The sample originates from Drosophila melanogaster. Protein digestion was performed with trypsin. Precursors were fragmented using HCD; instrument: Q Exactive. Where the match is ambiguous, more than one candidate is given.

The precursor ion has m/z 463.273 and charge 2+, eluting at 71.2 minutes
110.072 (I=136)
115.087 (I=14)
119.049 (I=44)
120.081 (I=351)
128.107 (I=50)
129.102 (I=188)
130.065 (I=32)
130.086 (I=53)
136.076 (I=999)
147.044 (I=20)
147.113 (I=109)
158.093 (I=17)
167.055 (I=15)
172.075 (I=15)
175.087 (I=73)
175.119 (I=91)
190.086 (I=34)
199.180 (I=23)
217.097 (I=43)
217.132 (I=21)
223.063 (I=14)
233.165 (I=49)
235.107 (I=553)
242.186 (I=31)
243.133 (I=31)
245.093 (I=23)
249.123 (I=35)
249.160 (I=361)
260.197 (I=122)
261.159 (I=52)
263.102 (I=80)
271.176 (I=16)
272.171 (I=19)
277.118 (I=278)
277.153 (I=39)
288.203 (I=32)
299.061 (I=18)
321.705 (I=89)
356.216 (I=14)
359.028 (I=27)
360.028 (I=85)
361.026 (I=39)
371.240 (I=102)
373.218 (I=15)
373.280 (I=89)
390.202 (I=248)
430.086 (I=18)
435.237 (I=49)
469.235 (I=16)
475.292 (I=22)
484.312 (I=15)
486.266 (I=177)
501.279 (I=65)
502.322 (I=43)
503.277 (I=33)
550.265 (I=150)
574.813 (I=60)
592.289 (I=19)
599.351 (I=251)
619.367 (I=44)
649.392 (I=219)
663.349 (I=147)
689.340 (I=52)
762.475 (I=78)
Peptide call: YLFELLK [0.99]
PTMs: none; Matched intensity: 47%; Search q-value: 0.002; Species: Drosophila melanogaster; Cleavage: one end was not made by the enzyme
Fragment assignments: imm F 120.081; y1-H2O 129.102; y1-NH3 130.086; imm Y 136.076; y1 147.113; y2-H2O 242.186; a2 249.160; y2 260.197; b2 277.153; int(ELL) 356.216; y3 373.280; int(LFE) 390.202; y4-H2O 484.312; y4 502.322; y5 649.392; y6 762.475